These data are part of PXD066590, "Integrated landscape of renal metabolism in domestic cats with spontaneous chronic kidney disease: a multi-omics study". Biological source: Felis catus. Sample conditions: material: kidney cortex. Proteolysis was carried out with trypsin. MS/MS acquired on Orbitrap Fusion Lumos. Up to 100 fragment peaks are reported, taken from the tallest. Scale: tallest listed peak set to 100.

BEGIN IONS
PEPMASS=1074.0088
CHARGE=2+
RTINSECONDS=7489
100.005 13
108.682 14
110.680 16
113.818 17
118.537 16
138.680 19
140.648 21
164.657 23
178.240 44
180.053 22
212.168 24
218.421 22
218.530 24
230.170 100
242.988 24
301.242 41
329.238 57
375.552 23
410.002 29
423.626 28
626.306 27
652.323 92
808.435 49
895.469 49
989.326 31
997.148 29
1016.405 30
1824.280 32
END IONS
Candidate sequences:
1. [TMT6plex]-VSFSSASPEQMDMAFQR: 0.90
Molecular formula: C89[13C]4H144N23[15N]O30S2 | Calculated monoisotopic mass: 2146.0026 Da | Precursor error: +0.2 ppm | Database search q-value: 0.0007 | Residues whose order the peaks leave open: S2-A6, P8-D12, M13-R17
Peak identities: 652.323 = y5, 329.238 = b1, 808.435 = b6, 895.469 = b7, 301.242 = a1, 230.170 = tag ion